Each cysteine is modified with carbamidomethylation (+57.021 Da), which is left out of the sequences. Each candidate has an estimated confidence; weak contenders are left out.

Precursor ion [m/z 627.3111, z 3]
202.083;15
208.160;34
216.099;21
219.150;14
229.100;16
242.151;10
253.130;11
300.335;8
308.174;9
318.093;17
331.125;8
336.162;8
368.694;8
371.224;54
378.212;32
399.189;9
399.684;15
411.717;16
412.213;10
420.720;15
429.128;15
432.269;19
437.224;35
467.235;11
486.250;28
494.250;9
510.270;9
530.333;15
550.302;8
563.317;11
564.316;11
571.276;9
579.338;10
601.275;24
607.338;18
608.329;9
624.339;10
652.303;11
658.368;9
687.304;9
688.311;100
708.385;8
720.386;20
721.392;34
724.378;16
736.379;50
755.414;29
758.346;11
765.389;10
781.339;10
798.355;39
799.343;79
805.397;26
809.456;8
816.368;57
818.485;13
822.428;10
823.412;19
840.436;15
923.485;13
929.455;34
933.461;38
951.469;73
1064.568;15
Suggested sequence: WLHGLESQIQSDDYGK[+4.0251]
Match probability: 0.99
PTMs: a SILAC label on K16
Precursor error: +3.4 ppm
Explained intensity: 62%
Cleavages seen: 11 of 15
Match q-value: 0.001
Neutral mass: 1878.911 Da
Fragment assignments: 208.160 y(2), 216.099 internal SQ, 242.151 internal QI, 308.174 internal LHG, 318.093 internal SDD, 331.125 internal QSD, 368.694 b(6)²⁺, 371.224 y(3), 399.684 y(7)-H2O²⁺, 412.213 b(7)²⁺, 467.235 b(8)-H2O²⁺, 486.250 y(4), 494.250 b(4), 579.338 a(5), 601.275 y(5), 607.338 b(5), 688.311 y(6), 708.385 a(6), 736.379 b(6), 798.355 y(7)-H2O, 799.343 y(7)-NH3, 805.397 b(7)-H2O, 816.368 y(7), 823.412 b(7), 929.455 y(8), 933.461 b(8)-H2O, 951.469 b(8), 1064.568 b(9)

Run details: The sample analysed here came from Homo sapiens. The protease used was trypsin. The mass spectrometer used was Q Exactive HF-X, with HCD as the fragmentation method.